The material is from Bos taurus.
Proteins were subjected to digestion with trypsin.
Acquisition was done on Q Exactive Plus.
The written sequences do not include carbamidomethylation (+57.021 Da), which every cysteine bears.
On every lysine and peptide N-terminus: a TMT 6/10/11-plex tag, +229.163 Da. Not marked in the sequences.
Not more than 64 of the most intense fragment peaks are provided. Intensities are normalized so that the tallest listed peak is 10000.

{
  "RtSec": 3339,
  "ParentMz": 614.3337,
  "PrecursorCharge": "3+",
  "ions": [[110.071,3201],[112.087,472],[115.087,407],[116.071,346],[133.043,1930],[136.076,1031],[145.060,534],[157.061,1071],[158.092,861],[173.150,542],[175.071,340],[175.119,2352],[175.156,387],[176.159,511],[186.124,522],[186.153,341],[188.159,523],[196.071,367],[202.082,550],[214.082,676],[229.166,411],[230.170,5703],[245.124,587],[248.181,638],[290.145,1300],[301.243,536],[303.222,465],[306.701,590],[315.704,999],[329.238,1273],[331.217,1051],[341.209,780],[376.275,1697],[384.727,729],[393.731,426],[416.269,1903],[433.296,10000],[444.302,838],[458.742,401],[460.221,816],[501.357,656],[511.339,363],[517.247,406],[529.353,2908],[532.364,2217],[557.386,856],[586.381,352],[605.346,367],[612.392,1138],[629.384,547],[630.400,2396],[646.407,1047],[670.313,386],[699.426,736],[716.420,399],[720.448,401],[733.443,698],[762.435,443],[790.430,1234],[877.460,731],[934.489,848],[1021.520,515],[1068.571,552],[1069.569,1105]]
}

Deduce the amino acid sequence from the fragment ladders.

The precursor, m/z 614.3337 with charge state 3+, has neutral mass 1839.979 Da.

y ladder (C-terminus first), start = water + proton (19.018):
y1 376.275: +357.257 = K(+229.16)
y2 433.296: +57.021 = G
y3 532.364: +99.068 = V
y4 646.407: +114.043 = N
y5 733.443: +87.036 = S
Remainder from the last y ion to MH+: 1107.54 = an unresolved gap

b-ion series, N-terminus onward, starting at 1.007 (a proton):
b1 329.238: +328.231 = V with the terminal +229.16
b2 416.269: +87.031 = S
b3 529.353: +113.084 = L/I
b4 630.400: +101.047 = T
b5 790.430: +160.030 = C(+57.02)
b6 877.460: +87.030 = S
b7 934.489: +57.029 = G
b8 1021.520: +87.031 = S

From b 1021.520, y 733.443 and the neutral mass: 87.03 = S

matched_peptide = VSITCSGSSSNVGK; calculated_mass = 1839.977 Da. Caveat: nothing in these steps tells L from I.

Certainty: secure
Peak assignments: 133.043 C(cam) immonium | 145.060 int SG | 157.061 int SS-H2O | 175.071 int SS | 202.082 int SN | 230.170 tag ion | 301.243 a1 | 329.238 b1 | 376.275 y1 | 416.269 b2 | 433.296 y2 | 501.357 a3 | 511.339 b3-H2O | 529.353 b3 | 532.364 y3 | 612.392 b4-H2O | 629.384 y4-NH3 | 630.400 b4 | 646.407 y4 | 733.443 y5 | 762.435 a5 | 790.430 b5 | 877.460 b6 | 934.489 b7 | 1021.520 b8